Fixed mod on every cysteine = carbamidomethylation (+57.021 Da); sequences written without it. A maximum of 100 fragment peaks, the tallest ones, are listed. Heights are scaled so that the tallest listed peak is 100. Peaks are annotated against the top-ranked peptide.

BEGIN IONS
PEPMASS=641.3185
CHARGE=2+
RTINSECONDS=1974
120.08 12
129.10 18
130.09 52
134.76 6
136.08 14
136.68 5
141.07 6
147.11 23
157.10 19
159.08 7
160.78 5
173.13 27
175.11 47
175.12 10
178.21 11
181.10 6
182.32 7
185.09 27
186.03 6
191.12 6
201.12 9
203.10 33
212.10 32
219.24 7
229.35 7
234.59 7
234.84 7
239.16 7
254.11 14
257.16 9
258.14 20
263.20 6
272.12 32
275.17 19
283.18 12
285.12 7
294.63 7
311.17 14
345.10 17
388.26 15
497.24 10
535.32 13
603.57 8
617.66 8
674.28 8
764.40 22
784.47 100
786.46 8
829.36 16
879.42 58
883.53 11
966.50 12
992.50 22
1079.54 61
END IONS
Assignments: {"147.11": "y1 +K", "275.17": "y2 +Q", "388.26": "y3 +I", "535.32": "y4 +F", "764.40": "y6 +ND", "879.42": "y7 +D", "992.50": "y8 +L", "1079.54": "y9 +S", "203.10": "b2 +TT", "129.10": "y1-18", "130.09": "y1-17", "257.16": "y2-18", "258.14": "y2-17", "185.09": "b2-18", "272.12": "b3-18", "175.11": "a2", "173.13": "internal SL-28", "201.12": "internal SL", "345.10": "internal DND", "120.08": "imm F"}
Putative peptide: TTSLDNDFIQK (firm)
Modified residues: none
Elemental formula: C55H88N14O21
Calculated monoisotopic mass: 1280.6248 Da
Mass error: -1.9 ppm
Bonds covered: 8 of 10
Protein match: histidine kinase (Fjoh_3862, A5FD45)
Protein positions: 1274-1284
Protein's organism: Flavobacterium johnsoniae
Precursor neutral mass: 1280.622 Da
Order taken from the database: N6-D7

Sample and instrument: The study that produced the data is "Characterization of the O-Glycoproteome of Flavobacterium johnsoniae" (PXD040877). Sampled organism(s): Flavobacterium johnsoniae UW101. Recorded for this sample: strain: UW101; extract: SDS-PAGE gel bands, trypsin digest. Digestion of the proteins employed trypsin. Spectra were acquired on Orbitrap Fusion Lumos.